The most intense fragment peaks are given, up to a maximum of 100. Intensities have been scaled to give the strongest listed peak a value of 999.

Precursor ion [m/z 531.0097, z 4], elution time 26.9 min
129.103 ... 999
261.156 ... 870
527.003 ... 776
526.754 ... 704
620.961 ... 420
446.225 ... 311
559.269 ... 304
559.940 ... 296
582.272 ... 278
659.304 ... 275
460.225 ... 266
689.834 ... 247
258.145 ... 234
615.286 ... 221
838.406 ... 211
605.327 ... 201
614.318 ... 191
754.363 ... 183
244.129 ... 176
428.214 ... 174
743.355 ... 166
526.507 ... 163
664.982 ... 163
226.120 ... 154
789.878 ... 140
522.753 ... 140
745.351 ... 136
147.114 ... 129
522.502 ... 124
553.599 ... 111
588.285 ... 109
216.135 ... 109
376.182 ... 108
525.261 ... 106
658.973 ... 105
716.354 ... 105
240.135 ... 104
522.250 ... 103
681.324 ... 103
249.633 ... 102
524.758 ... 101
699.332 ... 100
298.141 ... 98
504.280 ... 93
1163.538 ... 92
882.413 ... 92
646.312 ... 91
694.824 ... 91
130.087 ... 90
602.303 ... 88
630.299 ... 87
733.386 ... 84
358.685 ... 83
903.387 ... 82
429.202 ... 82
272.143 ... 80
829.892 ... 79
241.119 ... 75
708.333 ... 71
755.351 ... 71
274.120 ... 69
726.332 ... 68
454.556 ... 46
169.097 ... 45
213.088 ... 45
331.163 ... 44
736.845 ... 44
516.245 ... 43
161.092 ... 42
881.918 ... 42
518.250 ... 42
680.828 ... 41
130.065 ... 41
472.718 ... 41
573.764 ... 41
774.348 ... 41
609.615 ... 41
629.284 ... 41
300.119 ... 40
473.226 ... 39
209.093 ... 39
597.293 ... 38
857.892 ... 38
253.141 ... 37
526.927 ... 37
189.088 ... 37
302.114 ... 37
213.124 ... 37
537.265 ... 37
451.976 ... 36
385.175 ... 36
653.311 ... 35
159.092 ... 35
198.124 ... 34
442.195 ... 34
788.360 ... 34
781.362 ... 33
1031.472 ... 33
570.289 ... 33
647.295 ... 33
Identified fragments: [(147.114, "y1"), (261.156, "y2"), (376.182, "y3"), (504.280, "y4"), (605.327, "y5"), (733.386, "y6"), (524.758, "y8^2+"), (1163.538, "y9"), (582.272, "y9^2+"), (646.312, "y10^2+"), (689.834, "y11^2+"), (460.225, "y11^3+"), (754.363, "y12^2+"), (789.878, "y13^2+"), (526.927, "y13^3+"), (838.406, "y14^2+"), (559.269, "y14^3+"), (881.918, "y15^2+"), (588.285, "y15^3+"), (664.982, "y17^3+"), (258.145, "b2"), (446.225, "b4"), (272.143, "b5^2+"), (614.318, "b6"), (743.355, "b7"), (537.265, "b10^2+"), (630.299, "b11^2+"), (694.824, "b12^2+"), (620.961, "b16^3+"), (658.973, "b17^3+"), (129.103, "y1-18"), (130.087, "y1-17"), (244.129, "y2-17"), (716.354, "y6-17"), (358.685, "y6-17^2+"), (1031.472, "y8-17"), (516.245, "y8-17^2+"), (573.764, "y9-17^2+"), (680.828, "y11-18^2+"), (681.324, "y11-17^2+"), (745.351, "y12-18^2+"), (781.362, "y13-17^2+"), (829.892, "y14-17^2+"), (240.135, "b2-18"), (241.119, "b2-17"), (428.214, "b4-18"), (429.202, "b4-17"), (525.261, "b5-18"), (597.293, "b6-17"), (726.332, "b7-17"), (526.507, "parent-18^4+"), (526.754, "parent-17^4+"), (161.092, "internal TS-28"), (169.097, "internal PA"), (189.088, "internal TS"), (198.124, "internal SK-18"), (216.135, "internal SK"), (274.120, "internal DW-28"), (298.141, "internal PAE"), (302.114, "internal DW"), (331.163, "internal SKD"), (385.175, "internal SPAE"), (159.092, "Imm-W"), (527.003, "parent-17^4+ iso1")]
Leading candidate: KETSPAESKDWEQTKDNK
How sure: 99%
Mods: none
Precursor error: +3.5 ppm
Bond coverage: 17 of 17
From protein: Calreticulin-3 (CALR3, Q96L12)
Organism: Homo sapiens
Measured neutral mass: 2120.010 Da
Residues whose order the peaks leave open: none

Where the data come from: Sample source (organism): Homo sapiens. The proteins had been digested by trypsin. Fragmentation was done with HCD.